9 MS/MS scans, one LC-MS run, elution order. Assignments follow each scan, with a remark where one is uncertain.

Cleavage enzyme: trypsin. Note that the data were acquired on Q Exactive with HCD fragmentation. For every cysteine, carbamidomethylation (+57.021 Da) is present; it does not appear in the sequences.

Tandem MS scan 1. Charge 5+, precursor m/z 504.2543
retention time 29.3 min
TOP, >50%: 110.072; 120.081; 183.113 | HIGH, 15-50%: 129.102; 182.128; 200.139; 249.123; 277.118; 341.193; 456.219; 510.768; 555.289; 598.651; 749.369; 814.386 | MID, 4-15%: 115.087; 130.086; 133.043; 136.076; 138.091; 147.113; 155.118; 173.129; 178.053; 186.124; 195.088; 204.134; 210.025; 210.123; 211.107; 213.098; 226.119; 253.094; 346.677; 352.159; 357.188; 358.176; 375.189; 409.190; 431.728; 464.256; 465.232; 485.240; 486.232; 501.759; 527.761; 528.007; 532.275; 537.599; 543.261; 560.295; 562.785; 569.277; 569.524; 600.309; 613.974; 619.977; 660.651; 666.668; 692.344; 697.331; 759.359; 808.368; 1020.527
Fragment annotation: 147.113 = y1 +K; 204.134 = y2 +G; 341.193 = y3 +H; 456.219 = y4 +D; 555.289 = y5 +V; 692.344 = y6 +H; 346.677 = y6^2; 749.369 = y7 +G; 375.189 = y7^2; 431.728 = y8^2 +I; 1020.527 = y10 +GT; 510.768 = y10^2; 560.295 = y11^2 +V; 697.331 = y13^2 +CN; 465.232 = y13^3; 814.386 = y15^2 +PH; 543.261 = y15^3; 562.785 = b9^2; 129.102 = y1-H2O; 130.086 = y1-NH3; 186.124 = y2-H2O; 501.759 = y10-H2O^2; 211.107 = b2-H2O; 358.176 = b3-H2O; 195.088 = GH internal; 249.123 = FE-CO internal; 253.094 = DH internal; 277.118 = FE internal; 352.159 = HVD internal; 110.072 = immonium H; 120.081 = immonium F; 133.043 = immonium C(cam)
Top hit: Q[Deamidated]VFERTKPHCNVGTIGHVDHGK (low); QVFERTKPHCNVGTIGHVDHGK via the M+1 peak (very low); QVFERTKPHCN[Deamidated]VGTIGHVDHGK (very low)

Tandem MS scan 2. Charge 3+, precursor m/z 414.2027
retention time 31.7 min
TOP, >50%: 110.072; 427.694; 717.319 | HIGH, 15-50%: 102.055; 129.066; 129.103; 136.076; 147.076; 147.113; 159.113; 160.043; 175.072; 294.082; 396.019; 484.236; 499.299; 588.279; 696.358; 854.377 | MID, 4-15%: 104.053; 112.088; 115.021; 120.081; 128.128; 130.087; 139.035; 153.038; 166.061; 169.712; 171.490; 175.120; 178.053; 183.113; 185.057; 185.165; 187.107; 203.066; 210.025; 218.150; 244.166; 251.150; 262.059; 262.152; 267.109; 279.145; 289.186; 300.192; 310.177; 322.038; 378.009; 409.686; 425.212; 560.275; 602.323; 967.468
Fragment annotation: 175.120 = y1 +R; 262.152 = y2 +S; 425.212 = y3 +Y; 588.279 = y4 +Y; 717.319 = y5 +E; 854.377 = y6 +H; 427.694 = y6^2; 967.468 = y7 +I; 484.236 = y7^2; 175.072 = b2 +SS; 147.076 = a2; 159.113 = SV-CO internal; 187.107 = SV internal; 251.150 = IH internal; 267.109 = HE internal; 300.192 = SVI internal; 102.055 = immonium E; 110.072 = immonium H; 112.088 = immonium R-NH3; 136.076 = immonium Y
Top hit: SSVIHEYYSR (very high)
PTMs: none | Stretches of unproven order: none

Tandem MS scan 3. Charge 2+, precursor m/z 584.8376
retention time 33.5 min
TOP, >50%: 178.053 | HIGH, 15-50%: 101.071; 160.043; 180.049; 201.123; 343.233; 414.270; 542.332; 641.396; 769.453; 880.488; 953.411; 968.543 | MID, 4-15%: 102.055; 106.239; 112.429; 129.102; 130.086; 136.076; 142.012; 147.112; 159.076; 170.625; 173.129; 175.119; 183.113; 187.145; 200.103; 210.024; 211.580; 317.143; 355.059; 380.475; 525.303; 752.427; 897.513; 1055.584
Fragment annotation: 147.112 = y1 +K; 343.233 = y3 +PV; 414.270 = y4 +A; 542.332 = y5 +Q; 641.396 = y6 +V; 769.453 = y7 +Q; 897.513 = y8 +Q; 968.543 = y9 +A; 1055.584 = y10 +S; 201.123 = b2 +LS; 129.102 = y1-H2O; 130.086 = y1-NH3; 525.303 = y5-NH3; 752.427 = y7-NH3; 880.488 = y8-NH3; 183.113 = b2-H2O; 173.129 = a2; 159.076 = SA internal; 200.103 = AQ internal; 101.071 = immonium Q
Top hit: LSAQQVQAPVK (very high)
PTMs: none | Taxon: Homo sapiens | Stretches of unproven order: P9-V10

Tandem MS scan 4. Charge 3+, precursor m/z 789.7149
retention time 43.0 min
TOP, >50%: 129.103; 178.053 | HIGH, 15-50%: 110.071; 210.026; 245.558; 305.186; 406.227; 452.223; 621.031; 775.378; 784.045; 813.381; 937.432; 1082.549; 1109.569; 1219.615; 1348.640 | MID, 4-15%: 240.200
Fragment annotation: 305.186 = y3 +SAK; 406.227 = y4 +T; 813.381 = y7 +FME; 1082.549 = y10 +GLV; 1219.615 = y11 +H; 1348.640 = y12 +E; 129.103 = y1-H2O; 110.071 = immonium H
Top hit: KEEGEAFAREHGLVFMETSAK via the M+1 peak (high)
PTMs: none | Stretches of unproven order: K1-R9, G12-V14, F15-E17, S19-K21

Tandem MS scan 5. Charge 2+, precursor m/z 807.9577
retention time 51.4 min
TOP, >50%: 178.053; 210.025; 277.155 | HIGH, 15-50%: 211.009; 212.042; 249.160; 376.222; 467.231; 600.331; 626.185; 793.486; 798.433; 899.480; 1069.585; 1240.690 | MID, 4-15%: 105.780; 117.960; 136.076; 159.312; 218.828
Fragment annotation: 600.331 = y6; 798.433 = y8 +PT; 899.480 = y9 +T; 1069.585 = y11 +GI; 277.155 = b2 +YI; 376.222 = b3 +V; 249.160 = a2; 136.076 = immonium Y
Top hit: YIVVAGITPTPLGEGK (moderate)

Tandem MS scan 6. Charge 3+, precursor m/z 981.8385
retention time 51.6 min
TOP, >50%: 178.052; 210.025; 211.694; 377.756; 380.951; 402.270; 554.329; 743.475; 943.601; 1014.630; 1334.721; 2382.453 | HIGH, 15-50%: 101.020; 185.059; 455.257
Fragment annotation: 402.270 = y4; 743.475 = y7 +LAR[Deamidated]; 1014.630 = y10 +ATV; 455.257 = b4; 554.329 = b5 +V
Top hit: LVQNVANNTNEEAGDGTTTATVLAR[Deamidated]AIAK (low)

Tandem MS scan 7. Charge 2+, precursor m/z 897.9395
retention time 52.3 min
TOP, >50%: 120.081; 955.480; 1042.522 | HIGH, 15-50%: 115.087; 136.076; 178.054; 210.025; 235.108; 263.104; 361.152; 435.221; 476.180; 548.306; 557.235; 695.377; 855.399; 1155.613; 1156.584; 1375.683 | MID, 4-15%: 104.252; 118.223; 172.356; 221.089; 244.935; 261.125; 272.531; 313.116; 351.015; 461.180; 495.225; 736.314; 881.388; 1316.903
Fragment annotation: 435.221 = y4; 548.306 = y5 +I; 695.377 = y6 +F; 955.480 = y8 +PY; 1042.522 = y9 +S; 1155.613 = y10 +I; 1375.683 = y12 +GY; 263.104 = b2 +FD; 235.108 = a2; 261.125 = PY internal; 495.225 = SPYF internal; 120.081 = immonium F; 136.076 = immonium Y
Top hit: FDRGYISPYFINSSK via the M+1 peak (high)
PTMs: none | Stretches of unproven order: F1-D2, G4-Y5, P8-Y9, N12-K15

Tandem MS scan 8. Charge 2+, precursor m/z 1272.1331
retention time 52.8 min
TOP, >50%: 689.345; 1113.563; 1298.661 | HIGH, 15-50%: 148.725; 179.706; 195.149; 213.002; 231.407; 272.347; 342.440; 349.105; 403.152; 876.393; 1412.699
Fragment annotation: 689.345 = y6; 1113.563 = y10; 876.393 = b9; 1412.699 = b14-H2O
Top hit: TIAMDGTEGLVRGQ[Deamidated]PVLDCGSPIR (low); TIAMDGTEGLVRGQPVLDCGSPIR via the M+1 peak (very low)

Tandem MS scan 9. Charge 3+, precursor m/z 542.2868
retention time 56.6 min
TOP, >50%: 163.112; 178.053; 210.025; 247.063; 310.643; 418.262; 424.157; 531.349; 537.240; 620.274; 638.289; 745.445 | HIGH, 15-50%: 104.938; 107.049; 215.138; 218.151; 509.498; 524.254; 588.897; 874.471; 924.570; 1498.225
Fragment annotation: 218.151 = y2 +AK; 418.262 = y4 +SI; 531.349 = y5 +I; 745.445 = y7 +DV; 424.157 = b4; 537.240 = b5 +I; 638.289 = b6 +T; 620.274 = b6-H2O; 310.643 = b6-H2O^2; 215.138 = IT internal
Top hit: HN[Deamidated]GNITLEDVISIAK (high); HNGN[Deamidated]ITLEDVISIAK (very low)
PTMs: deamidation on N2 | Stretches of unproven order: H1-N4, L7-E8, D9-V10, S12-I13, A14-K15